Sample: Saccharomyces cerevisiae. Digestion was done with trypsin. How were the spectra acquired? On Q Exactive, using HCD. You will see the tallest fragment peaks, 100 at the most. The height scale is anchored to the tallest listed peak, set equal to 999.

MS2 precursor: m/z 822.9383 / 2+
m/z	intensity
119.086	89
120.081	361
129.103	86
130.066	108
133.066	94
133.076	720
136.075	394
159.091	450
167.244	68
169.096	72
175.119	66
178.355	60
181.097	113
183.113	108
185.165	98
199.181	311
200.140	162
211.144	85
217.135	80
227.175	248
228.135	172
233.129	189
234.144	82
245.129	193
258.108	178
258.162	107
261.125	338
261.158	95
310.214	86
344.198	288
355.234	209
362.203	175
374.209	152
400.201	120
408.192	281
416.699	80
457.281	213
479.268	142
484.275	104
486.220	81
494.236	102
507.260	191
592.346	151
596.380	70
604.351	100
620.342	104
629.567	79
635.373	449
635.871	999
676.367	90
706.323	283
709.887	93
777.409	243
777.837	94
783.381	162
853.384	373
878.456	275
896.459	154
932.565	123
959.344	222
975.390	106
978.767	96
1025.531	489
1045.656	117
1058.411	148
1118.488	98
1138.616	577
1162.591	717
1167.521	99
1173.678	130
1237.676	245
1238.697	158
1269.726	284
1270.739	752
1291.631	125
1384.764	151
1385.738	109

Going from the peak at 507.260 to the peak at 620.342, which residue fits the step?
It works out to 113.082, which fits leucine or isoleucine (L/I) (residue mass 113.084).

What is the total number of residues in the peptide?
14 residues in total.

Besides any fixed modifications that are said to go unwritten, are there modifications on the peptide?
No reportable modification.

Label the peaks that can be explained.
261.158: y2 +NK; 362.203: y3 +T; 676.367: y6 +SQV; 777.409: y7 +T; 878.456: y8 +T; 1025.531: y9 +F; 1138.616: y10 +L; 1237.676: y11 +V; 1384.764: y12 +F; 261.125: b2 +YP; 408.192: b3 +F; 507.260: b4 +V; 620.342: b5 +L; 129.103: y1-18; 344.198: y3-18; 233.129: a2; 479.268: a4; 592.346: a5; 457.281: int(PFVL); 604.351: int(PFVLF); 120.081: immonium F; 136.075: immonium Y

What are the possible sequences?
YPFVLFTTSQVTNK - high

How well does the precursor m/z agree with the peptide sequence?
The theoretical value, m/z 822.9352, yields a relative error of +3.7 ppm.

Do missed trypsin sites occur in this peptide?
Count: 0.